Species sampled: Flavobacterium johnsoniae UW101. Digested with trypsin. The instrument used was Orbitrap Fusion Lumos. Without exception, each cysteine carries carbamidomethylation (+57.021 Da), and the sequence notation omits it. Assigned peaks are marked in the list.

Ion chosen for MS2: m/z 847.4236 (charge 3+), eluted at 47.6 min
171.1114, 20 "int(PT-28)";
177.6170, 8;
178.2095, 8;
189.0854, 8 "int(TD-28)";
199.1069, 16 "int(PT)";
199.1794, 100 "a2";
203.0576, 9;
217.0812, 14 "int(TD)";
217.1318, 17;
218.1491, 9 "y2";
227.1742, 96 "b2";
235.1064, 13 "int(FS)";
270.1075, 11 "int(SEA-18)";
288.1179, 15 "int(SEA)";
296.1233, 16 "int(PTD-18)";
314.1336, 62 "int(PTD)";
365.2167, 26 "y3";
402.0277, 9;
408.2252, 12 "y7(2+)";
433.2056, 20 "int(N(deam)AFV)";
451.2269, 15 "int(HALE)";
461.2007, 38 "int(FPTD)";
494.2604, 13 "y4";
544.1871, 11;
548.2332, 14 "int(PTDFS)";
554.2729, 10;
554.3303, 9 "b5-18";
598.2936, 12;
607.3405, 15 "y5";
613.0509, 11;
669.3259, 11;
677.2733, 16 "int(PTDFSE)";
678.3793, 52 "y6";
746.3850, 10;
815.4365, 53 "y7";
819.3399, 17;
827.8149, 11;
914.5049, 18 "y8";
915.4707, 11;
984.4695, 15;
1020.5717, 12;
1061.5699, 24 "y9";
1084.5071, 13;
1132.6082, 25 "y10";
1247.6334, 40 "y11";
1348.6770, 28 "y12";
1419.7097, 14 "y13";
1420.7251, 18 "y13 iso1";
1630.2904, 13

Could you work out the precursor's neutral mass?
The expression (m/z − 1.00728) × 3 evaluates to 2539.249 Da.

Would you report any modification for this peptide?
Yes, specifically deamidation on N13.

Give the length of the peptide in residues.
Residue count: 23.

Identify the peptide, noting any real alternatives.
#1 ILFPTDFSEAATN(deam)AFVHALEFAK (99%)

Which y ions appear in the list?
y2, y3, y4, y5, y6, y7, y8, y9, y10, y11, y12 and y13.

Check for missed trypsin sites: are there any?
None present.